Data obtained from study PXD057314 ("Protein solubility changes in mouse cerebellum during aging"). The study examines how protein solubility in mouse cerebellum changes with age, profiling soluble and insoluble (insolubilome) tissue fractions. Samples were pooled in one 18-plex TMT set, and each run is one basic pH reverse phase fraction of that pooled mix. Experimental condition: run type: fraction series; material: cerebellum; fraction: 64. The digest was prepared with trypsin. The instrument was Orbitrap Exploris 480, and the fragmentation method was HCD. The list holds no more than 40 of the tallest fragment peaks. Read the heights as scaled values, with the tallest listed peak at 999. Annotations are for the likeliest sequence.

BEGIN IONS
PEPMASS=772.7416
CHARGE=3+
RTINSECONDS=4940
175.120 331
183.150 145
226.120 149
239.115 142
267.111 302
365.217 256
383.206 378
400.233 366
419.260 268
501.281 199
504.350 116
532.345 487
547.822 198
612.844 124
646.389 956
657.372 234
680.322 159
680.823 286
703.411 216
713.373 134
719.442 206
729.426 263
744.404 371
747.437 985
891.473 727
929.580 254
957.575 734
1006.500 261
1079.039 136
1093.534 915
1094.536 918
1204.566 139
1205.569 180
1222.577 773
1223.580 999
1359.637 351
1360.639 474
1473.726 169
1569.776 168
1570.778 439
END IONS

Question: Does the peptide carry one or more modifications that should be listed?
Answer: Yes, a TMTpro tag on the N-terminus.

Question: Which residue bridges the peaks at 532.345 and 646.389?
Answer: The match is asparagine (N): gap 114.044, residue mass 114.043.

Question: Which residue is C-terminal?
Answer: Arginine (R)

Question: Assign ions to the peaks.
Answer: y1 +R = 175.12, y3 +PQ = 400.23, y4 +T = 501.28, y6 +GV = 657.37, y7 +S = 744.40, y8 +F = 891.47, y9 +D = 1006.50, y10 +S = 1093.53, y11 +E = 1222.58, y12 +H = 1359.64, y12^2 = 680.32, y14 +PL = 1569.78, b2 +[+304.2071]-GG = 419.26, b3 +L = 532.35, b4 +N = 646.39, b5 +T = 747.44, b7 +PL = 957.58, b8^2 +H = 547.82, b11^2 +ESD = 713.37, y3-NH3 = 383.21, y11-H2O = 1204.57, b5-H2O = 729.43, a3 = 504.35, a5 = 719.44, a7 = 929.58, internal-PQ = 226.12, internal-HE-CO = 239.12, internal-HE = 267.11, y10 13C = 1094.54, y11-H2O 13C = 1205.57, y11 13C = 1223.58, y12 13C = 1360.64

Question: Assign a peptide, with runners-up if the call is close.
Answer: [+304.2071]-GGLNTPLHESDFSGVTPQR
Estimated confidence: almost certain